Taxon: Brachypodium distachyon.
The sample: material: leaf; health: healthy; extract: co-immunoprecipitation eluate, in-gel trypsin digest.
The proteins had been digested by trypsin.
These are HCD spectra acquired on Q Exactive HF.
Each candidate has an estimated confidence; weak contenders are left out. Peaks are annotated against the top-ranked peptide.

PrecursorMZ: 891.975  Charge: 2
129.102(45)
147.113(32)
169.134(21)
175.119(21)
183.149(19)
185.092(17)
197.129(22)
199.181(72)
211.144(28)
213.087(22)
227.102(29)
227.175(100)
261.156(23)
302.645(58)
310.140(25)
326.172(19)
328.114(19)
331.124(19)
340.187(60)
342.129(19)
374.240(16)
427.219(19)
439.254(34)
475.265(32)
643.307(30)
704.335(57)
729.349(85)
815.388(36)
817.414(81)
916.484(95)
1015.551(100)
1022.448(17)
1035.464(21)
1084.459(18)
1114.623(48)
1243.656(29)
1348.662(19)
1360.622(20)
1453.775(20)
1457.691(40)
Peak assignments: 147.113 -> y1; 261.156 -> y2; 374.240 -> y3; 815.388 -> y7; 1457.691 -> y13; 729.349 -> y13++; 227.175 -> b2; 129.102 -> y1-H2O; 199.181 -> a2; 310.140 -> int. PPD; 326.172 -> int. PDI; 643.307 -> int. PPDIGY
Potential peptides:
1) IIVPPDIGYPDNDLNK	confident
PTMs: none
Backbone bonds with an ion: 6 of 15
Protein: peptidylprolyl isomerase (BRADI_5g02990v3, A0A0Q3E2B0)
Residues: 202-217
Measured neutral mass: 1781.935 Da